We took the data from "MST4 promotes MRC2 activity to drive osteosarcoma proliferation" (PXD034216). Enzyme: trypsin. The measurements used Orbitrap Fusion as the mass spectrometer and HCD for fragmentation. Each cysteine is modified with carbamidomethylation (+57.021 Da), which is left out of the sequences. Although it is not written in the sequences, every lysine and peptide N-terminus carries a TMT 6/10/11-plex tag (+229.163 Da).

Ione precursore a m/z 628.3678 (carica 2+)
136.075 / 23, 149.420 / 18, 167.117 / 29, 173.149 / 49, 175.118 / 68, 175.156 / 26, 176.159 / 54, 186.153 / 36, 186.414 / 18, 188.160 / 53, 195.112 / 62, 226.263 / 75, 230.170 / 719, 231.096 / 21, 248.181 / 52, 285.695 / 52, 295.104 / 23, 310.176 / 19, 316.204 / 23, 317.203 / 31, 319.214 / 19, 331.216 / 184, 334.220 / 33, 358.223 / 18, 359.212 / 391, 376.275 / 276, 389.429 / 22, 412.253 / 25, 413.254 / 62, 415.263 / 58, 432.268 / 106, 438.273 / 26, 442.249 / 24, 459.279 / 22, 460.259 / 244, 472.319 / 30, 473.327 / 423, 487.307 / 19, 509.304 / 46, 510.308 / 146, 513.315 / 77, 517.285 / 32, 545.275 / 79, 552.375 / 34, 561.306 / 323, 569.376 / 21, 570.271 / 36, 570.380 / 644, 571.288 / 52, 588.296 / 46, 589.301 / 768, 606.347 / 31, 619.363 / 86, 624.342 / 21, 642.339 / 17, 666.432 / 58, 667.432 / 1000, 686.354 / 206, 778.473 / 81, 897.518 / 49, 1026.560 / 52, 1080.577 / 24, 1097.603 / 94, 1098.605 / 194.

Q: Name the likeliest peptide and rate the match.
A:
  ETEPPPK, 99%

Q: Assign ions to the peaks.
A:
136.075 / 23 [?], 149.420 / 18 [?], 167.117 / 29 [PP-CO internal], 173.149 / 49 [?], 175.118 / 68 [?], 175.156 / 26 [?], 176.159 / 54 [?], 186.153 / 36 [?], 186.414 / 18 [?], 188.160 / 53 [?], 195.112 / 62 [PP internal], 226.263 / 75 [?], 230.170 / 719 [cleaved tag], 231.096 / 21 [TE internal], 248.181 / 52 [?], 285.695 / 52 [?], 295.104 / 23 [?], 310.176 / 19 [?], 316.204 / 23 [?], 317.203 / 31 [?], 319.214 / 19 [?], 331.216 / 184 [a1], 334.220 / 33 [y4^2], 358.223 / 18 [?], 359.212 / 391 [b1], 376.275 / 276 [y1], 389.429 / 22 [?], 412.253 / 25 [?], 413.254 / 62 [?], 415.263 / 58 [?], 432.268 / 106 [a2], 438.273 / 26 [?], 442.249 / 24 [b2-H2O], 459.279 / 22 [?], 460.259 / 244 [b2], 472.319 / 30 [?], 473.327 / 423 [y2], 487.307 / 19 [?], 509.304 / 46 [?], 510.308 / 146 [?], 513.315 / 77 [?], 517.285 / 32 [?], 545.275 / 79 [?], 552.375 / 34 [?], 561.306 / 323 [a3], 569.376 / 21 [?], 570.271 / 36 [?], 570.380 / 644 [y3], 571.288 / 52 [b3-H2O], 588.296 / 46 [?], 589.301 / 768 [b3], 606.347 / 31 [?], 619.363 / 86 [precursor-H2O^2], 624.342 / 21 [?], 642.339 / 17 [?], 666.432 / 58 [?], 667.432 / 1000 [y4], 686.354 / 206 [b4], 778.473 / 81 [?], 897.518 / 49 [y6], 1026.560 / 52 [?], 1080.577 / 24 [?], 1097.603 / 94 [?], 1098.605 / 194 [?].

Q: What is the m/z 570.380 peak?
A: The ion y3 accounts for m/z 570.380: the last 3 residues (PPK), charge 1+.

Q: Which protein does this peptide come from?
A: DNA ligase 1 (LIG1, P18858), residues 30 to 36.

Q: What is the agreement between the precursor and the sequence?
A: The m/z should be 628.3686 in theory, so the error is -1.2 ppm.